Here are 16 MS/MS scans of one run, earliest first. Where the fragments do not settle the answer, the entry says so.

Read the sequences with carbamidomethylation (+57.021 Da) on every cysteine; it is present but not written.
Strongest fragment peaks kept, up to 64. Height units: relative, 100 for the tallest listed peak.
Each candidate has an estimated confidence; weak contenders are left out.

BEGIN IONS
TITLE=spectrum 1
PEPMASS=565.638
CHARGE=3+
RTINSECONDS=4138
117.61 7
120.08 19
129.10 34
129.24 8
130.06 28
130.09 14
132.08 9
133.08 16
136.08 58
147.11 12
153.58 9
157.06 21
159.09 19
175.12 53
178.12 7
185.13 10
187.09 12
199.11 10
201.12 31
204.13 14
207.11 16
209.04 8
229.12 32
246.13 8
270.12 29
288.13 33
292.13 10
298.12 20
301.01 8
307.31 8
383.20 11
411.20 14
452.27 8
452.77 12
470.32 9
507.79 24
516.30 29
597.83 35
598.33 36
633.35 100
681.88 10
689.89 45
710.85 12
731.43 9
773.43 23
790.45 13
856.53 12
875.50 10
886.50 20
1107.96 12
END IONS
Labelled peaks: y1 +R (175.12); y7 (790.45); y8++ +L (452.27); y9++ +Q (516.30); y10++ +Y (597.83); y11++ +A (633.35); y12++ +I (689.89); y7-NH3 (773.43); y8-NH3 (886.50); y9-NH3++ (507.79); b2-H2O (298.12); b3-H2O (411.20); a2 (288.13); internal IA (185.13); internal LS (201.12); internal YQ (292.13); imm. Y (136.08); imm. W (159.09); y8++ isotope (452.77); y10++ isotope (598.33)
Assignment: EWIAYQLSSATLRR with an M+1 precursor
Match probability: 99%
Next best: -
Formula: C76H120N22O22
Explained intensity: 59%
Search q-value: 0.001
Source protein: Putative RsbT co-antagonist protein rsbRA (NITMOv2_2687, A0A0K2GE18)
Precursor neutral mass: 1693.892 Da (M+1 peak)
Residues the ladder does not order: E1-W2, S8-R13

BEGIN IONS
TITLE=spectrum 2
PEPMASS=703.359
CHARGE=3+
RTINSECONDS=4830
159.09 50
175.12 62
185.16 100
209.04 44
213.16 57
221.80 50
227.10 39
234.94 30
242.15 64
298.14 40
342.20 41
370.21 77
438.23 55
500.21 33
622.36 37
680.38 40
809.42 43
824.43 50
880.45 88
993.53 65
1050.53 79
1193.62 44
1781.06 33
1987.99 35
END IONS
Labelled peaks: y3 +YQK (438.23); y5 +AI (622.36); y7 +AM (824.43); y9 +PE (1050.53); b2 +IQ (242.15); b3 +Q (370.21); internal PEA (298.14); internal PEAMA (500.21); imm. W (159.09)
Assignment: IQQLKEWMPEAMAIYQK with an M+1 precursor
Match probability: 90%
Next best: -
Formula: C96H151N23O26S2
Explained intensity: 39%
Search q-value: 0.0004
Source protein: Putative Peptidase M48, Ste24p (NITMOv2_0851, A0A0K2G8I6)
Precursor neutral mass: 2107.055 Da (M+1 peak)
Residues the ladder does not order: I1-Q2, L4-M8, P9-E10, A11-M12, A13-I14, Y15-K17

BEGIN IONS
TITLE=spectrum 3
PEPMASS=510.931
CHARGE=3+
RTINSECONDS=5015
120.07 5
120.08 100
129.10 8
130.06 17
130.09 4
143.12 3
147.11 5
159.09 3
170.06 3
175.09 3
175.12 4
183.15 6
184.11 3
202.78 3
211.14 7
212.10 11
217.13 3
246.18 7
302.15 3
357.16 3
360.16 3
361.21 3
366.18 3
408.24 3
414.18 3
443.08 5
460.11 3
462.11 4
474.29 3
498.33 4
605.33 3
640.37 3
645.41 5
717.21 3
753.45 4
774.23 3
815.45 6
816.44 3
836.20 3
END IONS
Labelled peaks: y1 +K (147.11); y2 +V (246.18); y3 +D (361.21); y4 +L (474.29); y5 +M (605.33); y7++ +PL (408.24); b4 (414.18); y1-H2O (129.10); y1-NH3 (130.09); a2 (175.09); internal PL-CO (183.15); internal PN-CO (184.11); internal PL (211.14); internal PN (212.10); internal PGF (302.15); internal MLD (360.16); internal PNPG (366.18); imm. F (120.08)
Assignment: MAPNPGFPLMLDVK with an M+1 precursor
Match probability: 95%
Next best: -
Formula: C70H112N16O18S2
Explained intensity: 67%
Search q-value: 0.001
Source protein: precorrin-2 dehydrogenase (NITMOv2_1745, A0A0K2GB39)
Precursor neutral mass: 1529.771 Da (M+1 peak)
Residues the ladder does not order: M1-N4, P5-F7, P8-L9

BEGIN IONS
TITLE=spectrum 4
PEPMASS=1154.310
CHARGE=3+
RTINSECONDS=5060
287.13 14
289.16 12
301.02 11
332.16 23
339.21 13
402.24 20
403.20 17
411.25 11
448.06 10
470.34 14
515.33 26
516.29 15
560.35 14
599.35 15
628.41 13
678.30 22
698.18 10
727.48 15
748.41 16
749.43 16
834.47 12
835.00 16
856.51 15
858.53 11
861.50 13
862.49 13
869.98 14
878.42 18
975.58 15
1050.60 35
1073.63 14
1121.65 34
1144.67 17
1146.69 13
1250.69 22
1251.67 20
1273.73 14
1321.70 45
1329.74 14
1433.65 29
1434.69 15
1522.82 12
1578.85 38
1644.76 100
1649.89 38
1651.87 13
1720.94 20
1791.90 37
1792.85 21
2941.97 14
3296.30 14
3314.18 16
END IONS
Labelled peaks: y2 +NR (289.16); y3 +L (402.24); y4 +I (515.33); y5 +I (628.41); y6 +V (727.48); y7 +E (856.51); y9 +GH (1050.60); y10 +A (1121.65); y11 +E (1250.69); y12 +A (1321.70); y15 +GSL (1578.85); y16 +A (1649.89); y17 +A (1720.94); y32++ (1522.82); b3 +SAQ (287.13); b7 (748.41); b8 +I (861.50); b10 +IV (1073.63); b11 +A (1144.67); b14 +GAG (1329.74); b16++ +PA (749.43); b18++ +GL (834.47); b19++ +A (869.98); y8-H2O (975.58); internal PHVII (560.35)
Assignment: SAQKPHVIIVAGAGPAGLAAAGSLAEAGHEVIILNR with an M+2 precursor
Match probability: 99%
Next best: -
Formula: C153H256N46O45
Explained intensity: 49%
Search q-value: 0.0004
Source protein: Putative Ferredoxin-NADP(+) reductase (NITMOv2_2087, A0A0K2GCC5)
Precursor neutral mass: 3459.908 Da (M+2 peak)
Residues the ladder does not order: S1-Q3, P5-V7, I9-V10, G12-G14, P15-A16, G17-L18, G22-L24, G28-H29, N35-R36

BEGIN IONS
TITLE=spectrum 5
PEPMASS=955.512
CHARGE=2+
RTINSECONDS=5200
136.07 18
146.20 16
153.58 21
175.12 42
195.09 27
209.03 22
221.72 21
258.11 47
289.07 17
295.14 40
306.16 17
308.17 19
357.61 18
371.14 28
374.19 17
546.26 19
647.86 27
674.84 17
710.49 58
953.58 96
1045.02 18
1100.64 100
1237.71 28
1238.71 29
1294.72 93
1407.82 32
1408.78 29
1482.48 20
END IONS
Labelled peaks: y1 +R (175.12); y6 (710.49); y9 +GGE (953.58); y10 +F (1100.64); y11 +H (1237.71); y12 +G (1294.72); y12++ (647.86); y13 +L (1407.82); b3 +EGA (258.11); b4-H2O (371.14); internal GH (195.09); internal LGH (308.17); y11 isotope (1238.71)
Assignment: EGAMLLGHFGGEPVLLIR with an M+1 precursor
Match probability: 90%
Next best: -
Formula: C87H141N23O23S
Explained intensity: 67%
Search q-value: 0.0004
Source protein: Ferredoxin--NAD(+) reductase (NITMOv2_1384, A0A0K2GA10)
Precursor neutral mass: 1909.009 Da (M+1 peak)
Residues the ladder does not order: E1-A3, M4-L5, G10-E12, P13-I17

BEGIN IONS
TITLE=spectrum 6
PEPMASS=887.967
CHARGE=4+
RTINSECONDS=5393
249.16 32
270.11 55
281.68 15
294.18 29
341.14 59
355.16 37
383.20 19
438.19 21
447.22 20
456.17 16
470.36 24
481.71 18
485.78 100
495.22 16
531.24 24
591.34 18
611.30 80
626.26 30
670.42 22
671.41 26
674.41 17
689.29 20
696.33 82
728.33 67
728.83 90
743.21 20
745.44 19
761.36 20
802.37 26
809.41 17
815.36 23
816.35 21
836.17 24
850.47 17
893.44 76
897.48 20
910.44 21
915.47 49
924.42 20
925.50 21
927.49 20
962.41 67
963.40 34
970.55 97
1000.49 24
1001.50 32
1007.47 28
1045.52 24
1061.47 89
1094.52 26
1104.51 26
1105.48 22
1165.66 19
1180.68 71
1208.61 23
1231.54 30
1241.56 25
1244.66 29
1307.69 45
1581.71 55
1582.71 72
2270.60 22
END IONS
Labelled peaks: y7 (745.44); y9 +PQ (970.55); y9++ (485.78); y11 +PL (1180.68); b3 +YHH (438.19); b6 +TFE (815.36); b7 +F (962.41); b7++ (481.71); b8 +V (1061.47); b8++ (531.24); internal PGD (270.11); internal PQE (355.16)
Assignment: YHHTFEFVPGDIGGQAIDKVGVPLPQETLALAK with an M+1 precursor
Match probability: 60%
Next best: anything else, 40%
Precursor neutral mass: 3547.839 Da (M+1 peak)

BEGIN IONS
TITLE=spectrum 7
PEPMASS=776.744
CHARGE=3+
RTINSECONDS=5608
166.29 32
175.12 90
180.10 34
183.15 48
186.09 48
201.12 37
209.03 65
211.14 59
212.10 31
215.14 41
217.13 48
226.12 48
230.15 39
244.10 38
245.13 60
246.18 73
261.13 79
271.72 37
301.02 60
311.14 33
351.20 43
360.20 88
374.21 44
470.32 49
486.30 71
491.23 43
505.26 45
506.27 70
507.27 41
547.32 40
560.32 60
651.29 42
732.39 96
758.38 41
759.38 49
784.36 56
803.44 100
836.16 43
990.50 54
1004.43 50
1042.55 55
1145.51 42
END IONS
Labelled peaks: y1 +R (175.12); y3 +QG (360.20); y5 +SL (560.32); y7 +TA (732.39); y8 +A (803.44); b2 +LM[+15.9949] (261.13); b3 +I (374.21); b4 +M (505.26); b7 +VPG (758.38); internal VPGP (351.20); internal M[+15.9949]IMV (491.23); b7 isotope (759.38)
Assignment: LM[+15.9949]IMVPGPVIEAQQATASLQGR with an M+2 precursor
Match probability: 90%
Next best: -
Formula: C100H172N28O31S2
Explained intensity: 35%
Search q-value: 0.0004
Source protein: Nitrogen assimilation regulatory protein NtrX (ntrX, A0A0K2G9K9)
Precursor neutral mass: 2327.210 Da (M+2 peak)
Residues the ladder does not order: L1-M2, V5-G7, P8-Q14, T16-A17, S18-L19, Q20-G21

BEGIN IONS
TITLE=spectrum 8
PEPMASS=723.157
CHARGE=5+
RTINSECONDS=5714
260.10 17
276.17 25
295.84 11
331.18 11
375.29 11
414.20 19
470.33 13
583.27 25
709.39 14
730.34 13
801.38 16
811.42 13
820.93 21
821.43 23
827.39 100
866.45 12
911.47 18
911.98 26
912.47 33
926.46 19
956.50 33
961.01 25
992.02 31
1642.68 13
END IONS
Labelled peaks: y15++ (820.93); y18++ +TAV (956.50); y19++ +A (992.02); y7-NH3 (730.34); y15++ isotope (821.43)
Assignment: AKGNNVTDFSGTYSWATAVSHTELGRLEAGPFAR with an M+1 precursor
Match probability: 50%
Next best: anything else, 50%
Precursor neutral mass: 3610.749 Da (M+1 peak)

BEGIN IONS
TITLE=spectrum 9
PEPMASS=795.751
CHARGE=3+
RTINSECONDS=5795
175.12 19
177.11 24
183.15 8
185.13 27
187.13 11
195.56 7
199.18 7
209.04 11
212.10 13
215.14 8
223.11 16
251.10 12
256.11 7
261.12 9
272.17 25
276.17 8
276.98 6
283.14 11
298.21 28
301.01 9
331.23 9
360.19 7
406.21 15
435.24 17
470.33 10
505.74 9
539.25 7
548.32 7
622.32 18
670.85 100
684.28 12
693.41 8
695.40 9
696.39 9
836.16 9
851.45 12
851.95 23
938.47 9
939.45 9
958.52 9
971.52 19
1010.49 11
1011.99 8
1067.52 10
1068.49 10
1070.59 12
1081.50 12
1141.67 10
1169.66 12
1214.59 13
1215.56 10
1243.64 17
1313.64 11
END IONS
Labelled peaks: y1 +R (175.12); y2 +P (272.17); y3 +Y (435.24); y4 +L (548.32); y5 +F (695.40); y7 +QD (938.47); y8 +E (1067.52); y9 +F (1214.59); y10 +V (1313.64); b9 (971.52); b10 +V (1070.59); b11 +V (1169.66); b7-H2O (693.41); a11 (1141.67); internal PYV (360.19)
Assignment: RVGLTPSPYVVFEQDFLYPR with an M+2 precursor
Match probability: 99%
Next best: -
Formula: C113H167N27O30
Explained intensity: 26%
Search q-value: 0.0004
Source protein: N-acetyltransferase, GNAT family (NITMOv2_0247, A0A0K2G6T5)
Precursor neutral mass: 2384.231 Da (M+2 peak)
Residues the ladder does not order: R1-Y9, Q14-D15

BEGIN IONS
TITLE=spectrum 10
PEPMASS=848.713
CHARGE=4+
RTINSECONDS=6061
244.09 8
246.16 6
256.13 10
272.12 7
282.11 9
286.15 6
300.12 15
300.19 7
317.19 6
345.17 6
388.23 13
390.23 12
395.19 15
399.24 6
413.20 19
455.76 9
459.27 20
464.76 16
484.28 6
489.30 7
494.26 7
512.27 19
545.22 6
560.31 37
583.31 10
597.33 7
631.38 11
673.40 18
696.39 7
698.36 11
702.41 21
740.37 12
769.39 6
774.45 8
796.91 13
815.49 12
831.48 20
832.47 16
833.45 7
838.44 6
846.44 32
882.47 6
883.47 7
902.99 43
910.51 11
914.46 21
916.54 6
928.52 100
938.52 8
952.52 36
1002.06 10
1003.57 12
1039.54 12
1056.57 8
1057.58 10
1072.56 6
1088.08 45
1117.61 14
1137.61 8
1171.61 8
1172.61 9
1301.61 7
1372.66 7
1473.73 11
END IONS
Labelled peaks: y4 (390.23); y5 +V (489.30); y7 +AA (631.38); y8 +A (702.41); y9 +L (815.49); y10 +T (916.54); y11 +S (1003.57); y12 +N (1117.61); b3 +RIE (399.24); b12++ (740.37); b13++ +L (796.91); b14++ +V (846.44); b15++ +L (902.99); b16++ +V (952.52); b17++ +V (1002.06); b19++ +GD (1088.08); b20++ +V (1137.61); internal VGD (272.12)
Assignment: RIEPVMEQQRPDLVLVVGDVNSTLAAAVTAAK with an M+1 precursor
Match probability: 99%
Next best: -
Formula: C147H252N42O47S
Explained intensity: 34%
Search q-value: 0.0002
Source protein: UDP-N-acetylglucosamine 2-epimerase-like protein (NITMOv2_3399, A0A0K2GFR0)
Precursor neutral mass: 3390.823 Da (M+1 peak)
Residues the ladder does not order: R1-E3, P4-D12, G18-D19, T29-K32

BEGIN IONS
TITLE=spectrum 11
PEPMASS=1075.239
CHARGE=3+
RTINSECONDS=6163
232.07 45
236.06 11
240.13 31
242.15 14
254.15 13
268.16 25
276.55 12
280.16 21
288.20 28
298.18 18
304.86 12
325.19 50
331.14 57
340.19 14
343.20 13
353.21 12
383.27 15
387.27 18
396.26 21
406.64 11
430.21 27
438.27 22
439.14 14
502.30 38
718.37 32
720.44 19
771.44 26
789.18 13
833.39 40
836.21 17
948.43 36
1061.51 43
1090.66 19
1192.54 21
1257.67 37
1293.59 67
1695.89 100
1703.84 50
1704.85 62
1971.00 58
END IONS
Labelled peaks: y3 +LVR (387.27); y4 +D (502.30); y6 +TD (718.37); y7 +D (833.39); y8 +D (948.43); y9 +L (1061.51); y10 +M (1192.54); y11 +T (1293.59); y15 (1703.84); y18 +PAV (1971.00); b2 +AC (232.07); b3 +V (331.14); b4 +V (430.21); internal GPV (254.15); internal LGP (268.16); internal PSL-H2O (280.16); internal PSL (298.18); internal GPVA (325.19); internal PVAK (396.26); y15 isotope (1704.85)
Assignment: ACVVLGSLGPVAKPAVPSLITMLDDTDDLVR with an M+1 precursor
Match probability: 90%
Next best: -
Formula: C141H240N36O45S2
Explained intensity: 63%
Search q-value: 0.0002
Source protein: HEAT repeat domain-containing protein (NITMOv2_1090, A0A0K2G975)
Precursor neutral mass: 3222.695 Da (M+1 peak)
Residues the ladder does not order: A1-C2, L5-K13, P14-V16, P17-I20, T26-D27, L29-R31

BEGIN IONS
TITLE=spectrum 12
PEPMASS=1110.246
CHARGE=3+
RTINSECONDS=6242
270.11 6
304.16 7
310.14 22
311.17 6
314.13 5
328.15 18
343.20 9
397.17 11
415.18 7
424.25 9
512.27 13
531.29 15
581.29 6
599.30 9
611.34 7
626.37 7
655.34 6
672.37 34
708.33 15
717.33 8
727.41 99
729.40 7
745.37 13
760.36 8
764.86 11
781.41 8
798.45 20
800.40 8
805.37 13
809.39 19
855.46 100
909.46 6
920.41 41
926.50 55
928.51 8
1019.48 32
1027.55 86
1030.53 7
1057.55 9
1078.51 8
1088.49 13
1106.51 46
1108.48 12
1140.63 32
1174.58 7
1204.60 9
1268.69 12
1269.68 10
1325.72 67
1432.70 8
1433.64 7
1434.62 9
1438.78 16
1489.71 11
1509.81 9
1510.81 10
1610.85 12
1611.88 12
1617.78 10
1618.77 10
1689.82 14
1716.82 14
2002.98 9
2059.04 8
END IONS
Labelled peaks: y2 +ER (304.16); y4 +NL (531.29); y6 +PV (727.41); y7 +A (798.45); y8 +G (855.46); y9 +A (926.50); y10 +T (1027.55); y11 +L (1140.63); y12 +Q (1268.69); y13 +G (1325.72); y14 +L (1438.78); y15 +A (1509.81); b7 (805.37); b8 +D (920.41); b9 +V (1019.48); b10 +S (1106.51); b13 +PET (1433.64); b13++ (717.33); b15 +LA (1617.78); b15++ (809.39); b16 +V (1716.82); b17++ +T (909.46); b20 +ALG (2059.04); y7-NH3 (781.41); b10-H2O (1088.49); b13-H2O++ (708.33); b14-H2O++ (764.86); b15-H2O++ (800.40); a10 (1078.51); internal PET-H2O (310.14); internal PVN (311.17); internal SPE (314.13); internal PET (328.15); internal QLT (343.20); internal SPET (415.18); internal PVNL (424.25); internal PETLA (512.27); y15 isotope (1510.81); b15 isotope (1618.77)
Assignment: AERDFSVDVSPETLAVTALGQLTAGAPVNLER with an M+2 precursor
Match probability: 99%
Next best: -
Formula: C144H236N40O50
Explained intensity: 78%
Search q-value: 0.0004
Source protein: Riboflavin synthase (ribE, A0A0K2GFF9)
Precursor neutral mass: 3327.716 Da (M+2 peak)
Residues the ladder does not order: A1-V7, P11-T13, L14-A15, P27-V28, N29-L30, E31-R32

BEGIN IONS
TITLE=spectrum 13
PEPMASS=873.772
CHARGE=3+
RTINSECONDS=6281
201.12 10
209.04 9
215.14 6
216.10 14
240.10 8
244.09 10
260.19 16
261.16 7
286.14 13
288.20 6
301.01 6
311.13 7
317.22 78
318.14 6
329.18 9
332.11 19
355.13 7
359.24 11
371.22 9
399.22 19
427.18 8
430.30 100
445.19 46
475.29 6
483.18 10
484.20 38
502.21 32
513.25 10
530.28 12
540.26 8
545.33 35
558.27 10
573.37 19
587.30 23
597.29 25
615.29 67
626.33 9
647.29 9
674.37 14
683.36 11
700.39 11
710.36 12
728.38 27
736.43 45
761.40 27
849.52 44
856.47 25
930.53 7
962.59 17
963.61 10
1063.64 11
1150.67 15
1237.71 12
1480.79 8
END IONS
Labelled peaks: y2 +LR (288.20); y3 +A (359.24); y5 +TL (573.37); y6 +Y (736.43); y7 +L (849.52); y8 +L (962.59); y9 +T (1063.64); y10 +S (1150.67); y11 +S (1237.71); y13 +DQ (1480.79); b5-NH3 (483.18); internal SQL (329.18)
Assignment: GDQQAFSQLYDQSSTLLYTLALR with an M+1 precursor
Match probability: 98%
Next best: -
Formula: C116H180N30O39
Explained intensity: 20%
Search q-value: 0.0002
Source protein: Putative RNA polymerase sigma factor, sigma-24-like protein (NITMOv2_2457, A0A0K2GD37)
Precursor neutral mass: 2618.294 Da (M+1 peak)
Residues the ladder does not order: G1-Y10, D11-Q12, T19-L20, L22-R23

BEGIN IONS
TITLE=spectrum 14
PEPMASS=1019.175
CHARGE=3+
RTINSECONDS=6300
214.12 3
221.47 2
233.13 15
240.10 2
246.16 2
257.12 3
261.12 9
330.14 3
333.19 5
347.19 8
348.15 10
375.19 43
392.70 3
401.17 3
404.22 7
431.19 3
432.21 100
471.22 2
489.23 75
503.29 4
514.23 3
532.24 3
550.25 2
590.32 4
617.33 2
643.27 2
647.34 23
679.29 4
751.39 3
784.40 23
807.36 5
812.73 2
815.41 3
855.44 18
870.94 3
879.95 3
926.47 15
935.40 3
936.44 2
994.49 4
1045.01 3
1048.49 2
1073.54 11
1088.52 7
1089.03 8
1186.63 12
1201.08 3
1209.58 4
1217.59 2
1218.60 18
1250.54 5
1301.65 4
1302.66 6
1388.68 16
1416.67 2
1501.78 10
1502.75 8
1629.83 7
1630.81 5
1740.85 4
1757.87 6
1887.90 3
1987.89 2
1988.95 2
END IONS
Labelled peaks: y12 (1388.68); y13 +I (1501.78); y13++ (751.39); b6 (647.34)
Assignment: YDGVVLTDDLEM[+15.9949]LAIIDHYGIEDATVR with an M+3 precursor
Match probability: 30%
Next best: FPADSPTVPSLLREAAPEM[+15.9949]TIDDALARR, 5%; anything else, 65%
The evidence is split between these peptides.
Precursor neutral mass: 3054.503 Da (M+3 peak)

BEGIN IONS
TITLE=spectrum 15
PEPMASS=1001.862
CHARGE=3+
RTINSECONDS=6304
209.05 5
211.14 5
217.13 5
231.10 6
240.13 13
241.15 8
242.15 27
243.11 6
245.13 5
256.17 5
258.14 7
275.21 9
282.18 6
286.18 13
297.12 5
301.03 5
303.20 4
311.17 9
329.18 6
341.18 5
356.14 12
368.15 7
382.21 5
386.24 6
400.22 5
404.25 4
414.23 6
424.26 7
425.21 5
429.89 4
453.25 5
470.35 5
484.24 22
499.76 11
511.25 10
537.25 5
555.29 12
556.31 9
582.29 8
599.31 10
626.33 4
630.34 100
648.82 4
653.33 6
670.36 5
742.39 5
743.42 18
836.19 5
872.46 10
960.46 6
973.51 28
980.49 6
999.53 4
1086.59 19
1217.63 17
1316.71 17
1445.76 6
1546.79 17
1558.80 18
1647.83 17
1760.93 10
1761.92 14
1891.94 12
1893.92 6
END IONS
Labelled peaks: y2 +KK (275.21); y3 +E (404.25); y5 +PE (630.34); y6 +I (743.42); y7 +E (872.46); y8 +T (973.51); y9 +I (1086.59); y10 +M (1217.63); y11 +V (1316.71); y12 +E (1445.76); y13 +T (1546.79); y14 +T (1647.83); y15 +L (1760.93); y16 +M (1891.94); b3 +TAL (286.18); b4 +Q (414.23); b6 +NA (599.31); b7 +A (670.36); y3-H2O (386.24); y4-H2O++ (258.14); b5-NH3 (511.25); b6-NH3 (582.29); b7-NH3 (653.33); b11-H2O (980.49); internal IP (211.14); internal LM-CO (217.13); internal TE (231.10); internal LQ (242.15); internal QN (243.11); internal LM (245.13); internal AAL (256.17); internal AASV (329.18); internal PEE (356.14); internal PEEK (484.24)
Assignment: TALQNAASVAALMLTTEVMITEIPEEKK with an M+1 precursor
Match probability: 99%
Next best: -
Formula: C130H224N32O44S2
Explained intensity: 69%
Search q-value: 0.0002
Source protein: Chaperonin GroEL (groEL, A0A0K2G9S5)
Precursor neutral mass: 3002.564 Da (M+1 peak)
Residues the ladder does not order: T1-L3, N5-A6, S8-L12, P24-E25

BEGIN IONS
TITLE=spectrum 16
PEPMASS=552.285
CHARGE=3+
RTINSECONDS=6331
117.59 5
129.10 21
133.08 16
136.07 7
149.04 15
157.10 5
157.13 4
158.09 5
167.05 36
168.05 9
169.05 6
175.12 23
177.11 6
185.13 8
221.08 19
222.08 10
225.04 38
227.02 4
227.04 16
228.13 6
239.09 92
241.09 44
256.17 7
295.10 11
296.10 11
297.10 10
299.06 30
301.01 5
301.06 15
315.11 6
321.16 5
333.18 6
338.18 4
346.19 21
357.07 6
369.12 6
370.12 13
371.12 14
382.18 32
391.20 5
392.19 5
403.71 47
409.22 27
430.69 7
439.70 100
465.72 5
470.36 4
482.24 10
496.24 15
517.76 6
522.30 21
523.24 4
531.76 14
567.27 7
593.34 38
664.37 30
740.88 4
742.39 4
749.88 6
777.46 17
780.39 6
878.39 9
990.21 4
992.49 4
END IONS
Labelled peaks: y1 +R (175.12); y2 +Y (338.18); y3 +A (409.22); y4 +L (522.30); y5 +A (593.34); y6 +A (664.37); y7 +L (777.46); y8++ +D[+37.9469] (465.72); y9++ +D (523.24); y13++ (749.88); b2 +GV (157.10); b3 +V (256.17); b8 (878.39); y1-NH3 (158.09); y2-NH3 (321.16); y3-NH3 (392.19); a2 (129.10); imm. Y (136.07)
Assignment: GVVQILDDLAALAYR + a calcium ion in place of two protons (+37.947 Da) (site open)
Match probability: 90%
Next best: -
Source protein: Viral histone-like protein (hupB, A0A0K2GIF8)
Precursor neutral mass: 1653.833 Da

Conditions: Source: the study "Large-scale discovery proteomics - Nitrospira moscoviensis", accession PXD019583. The analysed material came from Nitrospira moscoviensis. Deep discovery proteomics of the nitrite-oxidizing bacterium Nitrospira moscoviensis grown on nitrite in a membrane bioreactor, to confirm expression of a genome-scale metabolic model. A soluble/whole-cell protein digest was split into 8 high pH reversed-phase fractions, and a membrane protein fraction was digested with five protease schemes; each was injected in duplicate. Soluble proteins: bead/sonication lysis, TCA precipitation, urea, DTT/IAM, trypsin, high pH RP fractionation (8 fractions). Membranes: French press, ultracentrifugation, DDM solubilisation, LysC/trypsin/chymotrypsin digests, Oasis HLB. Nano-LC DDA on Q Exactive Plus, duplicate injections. Sample details: run type: fraction series; strain: M-1; genome: NZ_CP011801.1; material: cells; medium: NOB mineral salts medium with nitrite; setting: membrane bioreactor, steady state; extract: soluble protein fraction, high pH reversed-phase fractionated; fraction: high pH fraction 7. The proteins underwent trypsin digestion.